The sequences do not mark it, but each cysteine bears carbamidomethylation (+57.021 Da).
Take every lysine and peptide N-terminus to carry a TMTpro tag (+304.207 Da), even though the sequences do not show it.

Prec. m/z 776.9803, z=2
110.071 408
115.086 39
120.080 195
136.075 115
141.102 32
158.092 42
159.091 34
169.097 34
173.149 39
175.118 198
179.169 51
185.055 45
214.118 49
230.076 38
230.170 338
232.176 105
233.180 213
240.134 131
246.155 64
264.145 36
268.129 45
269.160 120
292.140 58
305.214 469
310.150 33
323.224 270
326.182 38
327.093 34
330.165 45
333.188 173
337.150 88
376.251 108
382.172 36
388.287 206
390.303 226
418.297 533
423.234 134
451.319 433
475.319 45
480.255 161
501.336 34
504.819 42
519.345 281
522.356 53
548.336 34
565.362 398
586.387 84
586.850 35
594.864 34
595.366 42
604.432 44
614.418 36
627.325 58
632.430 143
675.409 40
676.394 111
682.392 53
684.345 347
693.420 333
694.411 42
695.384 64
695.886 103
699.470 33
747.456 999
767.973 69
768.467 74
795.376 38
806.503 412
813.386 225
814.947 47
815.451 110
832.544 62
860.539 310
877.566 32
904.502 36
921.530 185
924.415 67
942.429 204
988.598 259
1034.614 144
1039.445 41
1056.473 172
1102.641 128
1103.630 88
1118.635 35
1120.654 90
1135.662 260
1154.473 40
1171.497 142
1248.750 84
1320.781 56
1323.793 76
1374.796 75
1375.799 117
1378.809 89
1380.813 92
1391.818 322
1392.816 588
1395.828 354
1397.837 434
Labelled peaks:
y1: 451.319
y2: 565.362
y3: 693.420
y4: 806.503
y5: 921.530
y6: 1034.614
y7: 1135.662
b1: 418.297
b2: 519.345
b3: 632.430
b4: 747.456
b5: 860.539
b6: 988.598
b7: 1102.641
y2-NH3: 548.336
y3-H2O: 675.409
y3-NH3: 676.394
y5-NH3: 904.502
y7-NH3: 1118.635
b2-H2O: 501.336
b3-H2O: 614.418
a1: 390.303
a3: 604.432
a5: 832.544
precursor-H2O^2: 767.973
precursor-NH3^2: 768.467
internal TLD: 330.165
tag ion: 305.214
Candidate sequences:
#1 LTLDIQNK	0.99
Theoretical neutral mass: 1551.9481 Da; Precursor mass error: -1.3 ppm; Backbone bonds with an ion: 7 of 7; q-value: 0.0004

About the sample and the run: The origin of the sample is Homo sapiens. Enzymatic digestion was performed using trypsin. Peptides were fragmented with HCD and the spectra were recorded on Orbitrap Exploris 480.